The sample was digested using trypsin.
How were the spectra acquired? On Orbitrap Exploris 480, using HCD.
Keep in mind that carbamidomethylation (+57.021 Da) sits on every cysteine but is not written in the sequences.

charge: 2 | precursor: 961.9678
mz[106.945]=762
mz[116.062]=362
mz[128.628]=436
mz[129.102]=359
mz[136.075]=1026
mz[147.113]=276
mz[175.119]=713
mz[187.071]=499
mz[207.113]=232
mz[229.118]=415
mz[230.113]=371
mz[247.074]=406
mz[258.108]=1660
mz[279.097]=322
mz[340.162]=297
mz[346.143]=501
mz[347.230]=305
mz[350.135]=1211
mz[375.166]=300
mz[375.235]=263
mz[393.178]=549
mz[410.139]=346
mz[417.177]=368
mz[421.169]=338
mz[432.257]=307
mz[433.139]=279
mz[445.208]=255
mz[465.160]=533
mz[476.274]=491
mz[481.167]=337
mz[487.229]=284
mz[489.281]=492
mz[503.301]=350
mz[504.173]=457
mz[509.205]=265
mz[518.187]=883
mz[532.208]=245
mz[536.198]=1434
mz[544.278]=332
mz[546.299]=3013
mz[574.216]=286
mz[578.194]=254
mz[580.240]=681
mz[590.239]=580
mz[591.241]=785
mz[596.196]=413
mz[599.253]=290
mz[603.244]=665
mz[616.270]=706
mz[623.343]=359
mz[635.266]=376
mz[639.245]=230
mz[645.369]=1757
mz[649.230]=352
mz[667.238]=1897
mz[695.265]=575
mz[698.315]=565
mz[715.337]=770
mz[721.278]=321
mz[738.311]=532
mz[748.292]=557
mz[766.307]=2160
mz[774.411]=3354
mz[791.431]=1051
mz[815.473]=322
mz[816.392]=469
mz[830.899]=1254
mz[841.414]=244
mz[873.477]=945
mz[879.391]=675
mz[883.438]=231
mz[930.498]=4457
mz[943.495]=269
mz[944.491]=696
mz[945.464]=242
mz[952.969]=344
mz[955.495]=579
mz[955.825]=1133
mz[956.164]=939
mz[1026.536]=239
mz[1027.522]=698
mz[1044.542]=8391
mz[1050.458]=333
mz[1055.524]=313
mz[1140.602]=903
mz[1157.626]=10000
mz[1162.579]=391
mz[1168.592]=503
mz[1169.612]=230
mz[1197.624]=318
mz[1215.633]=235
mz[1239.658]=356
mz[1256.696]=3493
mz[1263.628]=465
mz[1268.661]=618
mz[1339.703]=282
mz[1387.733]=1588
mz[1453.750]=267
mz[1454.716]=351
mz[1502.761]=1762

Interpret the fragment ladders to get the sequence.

The precursor ion at m/z 961.9678 carries charge 2+, so its neutral mass is 1921.921 Da.

Here is the y series, read from the C-terminus and starting from water plus a proton (19.018):
y1 175.119: +156.101 = R
y3 375.235: +200.116 = a gap that fits L/I + S, or T + V (order open)
y4 432.257: +57.022 = G
y5 489.281: +57.024 = G
y6 546.299: +57.018 = G
y7 645.369: +99.070 = V
y8 774.411: +129.042 = E
y9 873.477: +99.066 = V
y10 930.498: +57.021 = G
y11 1044.542: +114.044 = N
y12 1157.626: +113.084 = L/I
y13 1256.696: +99.070 = V
y14 1387.733: +131.037 = M
y15 1502.761: +115.028 = D
Whole peptide (MH+) minus the last y ion: 420.17 = an unread stretch

b series from the N-terminal end, starting value H+ (1.007):
b? 187.071: +186.064 = a gap that fits W, or A + D, or E + G (order open)
b? 258.108: +71.037 = A
b? 421.169: +163.061 = Y
b? 536.198: +115.029 = D
b? 667.238: +131.040 = M
b? 766.307: +99.069 = V
b? 879.391: +113.084 = L/I
b? 1050.458: +171.067 = a gap that fits G + N (order open)

Partial sequence: [186.064 Da]AYDMVLNGVEVGGG[200.116 Da]R. L is written for L/I.

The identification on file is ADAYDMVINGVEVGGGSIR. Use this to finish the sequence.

Gap 186.064 -> AD (186.064)
Gap 200.116 -> SI (200.116)
The peptide's calculated mass is 1921.920 Da.

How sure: 99%
Fragment ions:
| m/z | ion |
|---|---|
| 1157.626 | y12 |
| 1044.542 | y11 |
| 930.498 | y10 |
| 1256.696 | y13 |
| 774.411 | y8 |
| 546.299 | y6 |
| 766.307 | b7 |
| 667.238 | b6 |
| 1502.761 | y15 |
| 645.369 | y7 |
| 258.108 | b3 |
| 1387.733 | y14 |
| 536.198 | b5 |
| 350.135 | int. DAY |
| 136.075 | Y immonium |
| 873.477 | y9 |
| 1140.602 | y12-NH3 |
| 518.187 | b5-H2O |
| 175.119 | y1 |
| 1027.522 | y11-NH3 |
| 879.391 | b8 |
| 748.292 | b7-H2O |
| 393.178 | a4 |
| 465.160 | int. DAYD |
| 738.311 | a7 |
| 346.143 | int. DMV |
| 187.071 | b2 |
| 489.281 | y5 |
| 229.118 | int. VE |
| 247.074 | int. DM |
| 230.113 | a3 |
| 1239.658 | y13-NH3 |
| 649.230 | b6-H2O |
| 410.139 | int. YDM |
| 952.969 | parent-H2O(2+) |
| 421.169 | b4 |
| 1050.458 | b10 |
| 279.097 | int. YD |
| 432.257 | y4 |
| 509.205 | int. YDMV |
| 375.235 | y3 |
| 1026.536 | y11-H2O |
| 639.245 | a6 |